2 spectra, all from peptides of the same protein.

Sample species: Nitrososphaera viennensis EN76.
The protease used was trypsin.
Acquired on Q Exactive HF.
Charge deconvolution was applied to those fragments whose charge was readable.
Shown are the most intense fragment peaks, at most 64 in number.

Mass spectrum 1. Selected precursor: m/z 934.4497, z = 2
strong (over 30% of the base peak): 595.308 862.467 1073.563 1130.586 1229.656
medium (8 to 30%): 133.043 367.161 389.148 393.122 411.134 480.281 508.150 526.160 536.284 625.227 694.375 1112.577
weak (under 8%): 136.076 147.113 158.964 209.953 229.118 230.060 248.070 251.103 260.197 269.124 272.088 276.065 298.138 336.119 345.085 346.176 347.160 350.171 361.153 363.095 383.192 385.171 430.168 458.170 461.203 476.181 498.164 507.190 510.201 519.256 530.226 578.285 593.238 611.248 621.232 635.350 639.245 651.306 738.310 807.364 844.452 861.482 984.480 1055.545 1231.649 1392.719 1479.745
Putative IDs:
- IDC(cam)SYVGPNPAVN(deam)GYLK (prob. 99%)
Fragment matches: {"immonium C(cam)": 133.043, "immonium Y": 136.076, "y1": 147.113, "b2": 229.118, "int(C(cam)S-H2O)": 230.060, "int(C(cam)S)": 248.070, "int(SY)": 251.103, "y2": 260.197, "int(GPN)": 269.124, "int(DC(cam))": 276.065, "int(N(deam)GY)": 336.119, "int(DC(cam)S-H2O)": 345.085, "int(SYV)": 350.171, "a3": 361.153, "int(DC(cam)S)": 363.095, "int(PAVN(deam))": 383.192, "b3": 389.148, "int(C(cam)SY-H2O)": 393.122, "int(C(cam)SY)": 411.134, "b4-H2O": 458.170, "b4": 476.181, "y4": 480.281, "int(C(cam)SYV)": 510.201, "int(DC(cam)SY)": 526.160, "y5-NH3": 578.285, "y5": 595.308, "a5": 611.248, "b5-H2O": 621.232, "b5": 639.245, "y6": 694.375, "b6": 738.310, "y8": 862.467, "y10": 1073.563, "y11": 1130.586, "y12": 1229.656, "y13": 1392.719, "y14": 1479.745}

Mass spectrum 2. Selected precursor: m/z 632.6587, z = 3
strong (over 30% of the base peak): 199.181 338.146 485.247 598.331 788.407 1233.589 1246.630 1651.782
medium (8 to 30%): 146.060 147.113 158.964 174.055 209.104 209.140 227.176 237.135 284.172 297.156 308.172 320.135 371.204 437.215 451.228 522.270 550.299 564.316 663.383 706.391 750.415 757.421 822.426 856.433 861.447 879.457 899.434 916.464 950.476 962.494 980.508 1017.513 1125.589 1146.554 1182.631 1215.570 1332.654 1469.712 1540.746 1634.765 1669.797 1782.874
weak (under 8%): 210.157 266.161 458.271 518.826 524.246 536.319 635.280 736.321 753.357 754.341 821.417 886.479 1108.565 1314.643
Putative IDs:
- LIEAHVSETQW(kyn)INSHK (prob. 90%)
Fragment matches: {"y1": 147.113, "a2": 199.181, "int(AH)": 209.104, "int(HV-CO)": 209.140, "b2": 227.176, "int(HV)": 237.135, "y2-H2O": 266.161, "y2": 284.172, "int(AHV)": 308.172, "int(EAH-H2O)": 320.135, "int(EAH)": 338.146, "y3": 371.204, "int(EAHV)": 437.215, "int(IEAH)": 451.228, "y4": 485.247, "a5": 536.319, "b5": 564.316, "y5": 598.331, "b6": 663.383, "b7": 750.415, "y6": 788.407, "b8-H2O": 861.447, "b8": 879.457, "y7-NH3": 899.434, "y7": 916.464, "b9-H2O": 962.494, "b9": 980.508, "y8": 1017.513, "b10": 1108.565, "y9": 1146.554, "y10-H2O": 1215.570, "y10": 1233.589, "y11-H2O": 1314.643, "y11": 1332.654, "y12": 1469.712, "y13": 1540.746, "y14-H2O": 1651.782, "y14": 1669.797, "y15": 1782.874}

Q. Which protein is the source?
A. ABC uptake transporter, substrate-binding protein (NVIE_028050, A0A060HUG7).

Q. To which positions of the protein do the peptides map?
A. IDCSYVGPNPAVNGYLK (93-109), LIEAHVSETQWINSHK (252-267).

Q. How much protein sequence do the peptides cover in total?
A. 9% (33 of 351 residues).